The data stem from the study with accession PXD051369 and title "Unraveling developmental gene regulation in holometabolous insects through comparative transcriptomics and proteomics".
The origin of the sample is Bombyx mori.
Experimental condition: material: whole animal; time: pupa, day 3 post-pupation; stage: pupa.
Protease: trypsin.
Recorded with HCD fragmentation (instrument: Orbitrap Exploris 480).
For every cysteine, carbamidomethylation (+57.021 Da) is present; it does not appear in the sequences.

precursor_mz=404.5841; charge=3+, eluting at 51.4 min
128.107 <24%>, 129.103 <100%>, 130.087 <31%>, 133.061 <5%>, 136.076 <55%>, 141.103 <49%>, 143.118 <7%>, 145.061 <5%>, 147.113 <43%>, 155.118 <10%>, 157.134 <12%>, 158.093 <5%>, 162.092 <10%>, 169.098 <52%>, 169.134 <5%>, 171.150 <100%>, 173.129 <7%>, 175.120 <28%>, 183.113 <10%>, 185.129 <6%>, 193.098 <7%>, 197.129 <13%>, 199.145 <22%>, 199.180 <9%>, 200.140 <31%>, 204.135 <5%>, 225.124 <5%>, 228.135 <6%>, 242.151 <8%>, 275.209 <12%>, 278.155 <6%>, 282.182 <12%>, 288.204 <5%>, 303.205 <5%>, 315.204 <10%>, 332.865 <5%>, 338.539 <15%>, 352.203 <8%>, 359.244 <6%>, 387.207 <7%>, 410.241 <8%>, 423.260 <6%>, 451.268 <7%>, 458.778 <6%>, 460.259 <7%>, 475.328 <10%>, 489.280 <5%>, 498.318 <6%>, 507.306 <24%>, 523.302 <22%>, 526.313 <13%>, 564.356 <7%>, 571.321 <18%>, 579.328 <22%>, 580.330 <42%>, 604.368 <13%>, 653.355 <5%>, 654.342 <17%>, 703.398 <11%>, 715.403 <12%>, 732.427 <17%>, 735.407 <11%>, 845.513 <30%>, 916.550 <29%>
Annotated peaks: y1 = 147.113; y2 = 275.209; y4 = 475.328; y5 = 604.368; y6 = 732.427; y7 = 845.513; y7++ = 423.260; y8 = 916.550; y8++ = 458.778; y9++ = 507.306; y9+++ = 338.539; b2 = 199.145; y1-H2O = 129.103; y1-NH3 = 130.087; y6-NH3 = 715.403; a2 = 171.150; int PAL = 282.182; int PALQ = 410.241
Interpretation: VVPALQESLKK
Confidence: 0.99
Modified residues: none
Observed mass: 1210.730 Da